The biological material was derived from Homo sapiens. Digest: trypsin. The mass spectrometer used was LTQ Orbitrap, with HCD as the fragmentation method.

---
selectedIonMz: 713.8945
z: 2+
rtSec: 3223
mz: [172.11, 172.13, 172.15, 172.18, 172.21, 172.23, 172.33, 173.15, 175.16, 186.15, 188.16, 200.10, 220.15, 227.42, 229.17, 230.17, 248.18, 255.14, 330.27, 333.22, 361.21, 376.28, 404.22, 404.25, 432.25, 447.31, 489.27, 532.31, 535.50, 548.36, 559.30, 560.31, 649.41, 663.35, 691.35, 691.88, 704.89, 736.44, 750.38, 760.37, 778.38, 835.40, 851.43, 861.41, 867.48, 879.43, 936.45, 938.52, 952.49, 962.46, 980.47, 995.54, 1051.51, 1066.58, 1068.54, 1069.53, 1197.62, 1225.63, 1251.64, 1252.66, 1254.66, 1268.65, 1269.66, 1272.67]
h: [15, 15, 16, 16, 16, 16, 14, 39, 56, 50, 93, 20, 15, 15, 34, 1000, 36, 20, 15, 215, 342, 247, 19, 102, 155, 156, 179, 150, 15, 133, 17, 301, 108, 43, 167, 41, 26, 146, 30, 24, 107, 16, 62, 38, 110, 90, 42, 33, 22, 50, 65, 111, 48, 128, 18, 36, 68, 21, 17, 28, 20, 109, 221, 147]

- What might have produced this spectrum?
  [TMT6plex]-MAGAMSTTAK[TMT6plex] - 0.99

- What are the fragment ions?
  200.10 AGA internal, 230.17 tag ion, 333.22 a1+, 361.21 b1+, 376.28 y1+, 404.25 a2+, 432.25 b2+, 447.31 y2+, 489.27 b3+, 532.31 a4+, 548.36 y3+, 560.31 b4+, 649.41 y4+, 663.35 a5+, 691.35 b5+, 704.89 parent-H2O++, 736.44 y5+, 750.38 a6+, 760.37 b6-H2O+, 778.38 b6+, 851.43 a7+, 861.41 b7-H2O+, 867.48 y6+, 879.43 b7+, 938.52 y7+, 962.46 b8-H2O+, 980.47 b8+, 995.54 y8+, 1051.51 b9+, 1066.58 y9+

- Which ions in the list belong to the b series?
  b1, b2, b3, b4, b5, b6, b7, b8 and b9.

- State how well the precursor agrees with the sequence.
  Taking 713.8936 as the calculated m/z, the error equals +1.3 ppm.